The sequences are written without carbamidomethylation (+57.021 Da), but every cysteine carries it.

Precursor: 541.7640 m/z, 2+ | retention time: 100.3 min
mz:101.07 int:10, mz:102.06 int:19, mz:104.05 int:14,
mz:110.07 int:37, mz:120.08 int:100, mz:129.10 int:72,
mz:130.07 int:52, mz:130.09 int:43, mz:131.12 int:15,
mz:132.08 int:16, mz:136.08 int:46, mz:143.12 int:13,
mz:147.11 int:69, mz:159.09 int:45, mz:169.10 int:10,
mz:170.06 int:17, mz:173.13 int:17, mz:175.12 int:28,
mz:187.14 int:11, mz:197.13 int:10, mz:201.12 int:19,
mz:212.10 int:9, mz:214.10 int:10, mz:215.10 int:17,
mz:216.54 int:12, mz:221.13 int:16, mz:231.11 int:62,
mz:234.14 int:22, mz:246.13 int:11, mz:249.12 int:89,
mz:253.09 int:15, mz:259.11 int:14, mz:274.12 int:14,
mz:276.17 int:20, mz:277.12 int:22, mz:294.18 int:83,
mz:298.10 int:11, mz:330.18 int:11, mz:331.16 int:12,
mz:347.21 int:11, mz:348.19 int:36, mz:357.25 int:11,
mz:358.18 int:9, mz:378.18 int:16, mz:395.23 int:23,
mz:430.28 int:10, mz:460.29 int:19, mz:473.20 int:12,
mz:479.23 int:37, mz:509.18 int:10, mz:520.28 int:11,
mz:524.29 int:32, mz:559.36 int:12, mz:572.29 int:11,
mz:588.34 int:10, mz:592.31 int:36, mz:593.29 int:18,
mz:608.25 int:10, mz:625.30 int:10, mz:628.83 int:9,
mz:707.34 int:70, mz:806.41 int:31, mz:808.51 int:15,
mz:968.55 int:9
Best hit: EFVDLMNSK [99%]
PTMs: none; Theoretical neutral mass: 1081.5114 Da; Share of listed intensity explained: 50%; Bond coverage: 7 of 8; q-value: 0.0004; Source protein: Gamma-butyrobetaine dioxygenase (BBOX1, O75936); Species: Homo sapiens; Observed mass: 1081.513 Da; Residues whose order the peaks leave open: E1-F2
Annotation: 147.11: y1 +K, 234.14: y2 +S, 348.19: y3 +N, 479.23: y4 +M, 592.31: y5 +L, 707.34: y6 +D, 806.41: y7 +V, 277.12: b2 +EF, 129.10: y1-H2O, 130.09: y1-NH3, 330.18: y3-H2O, 331.16: y3-NH3, 231.11: y4-H2O++, 259.11: b2-H2O, 358.18: b3-H2O, 473.20: b4-H2O, 102.06: a1, 249.12: a2, 215.10: int(VD), 104.05: imm M, 120.08: imm F

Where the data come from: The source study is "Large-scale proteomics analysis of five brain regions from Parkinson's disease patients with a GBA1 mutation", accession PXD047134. The sample was sourced from Homo sapiens. The sample: material: brain tissue; clinical group: idiopathic Parkinson's disease. Proteolytic enzyme: trypsin. Setup: Q Exactive HF, HCD.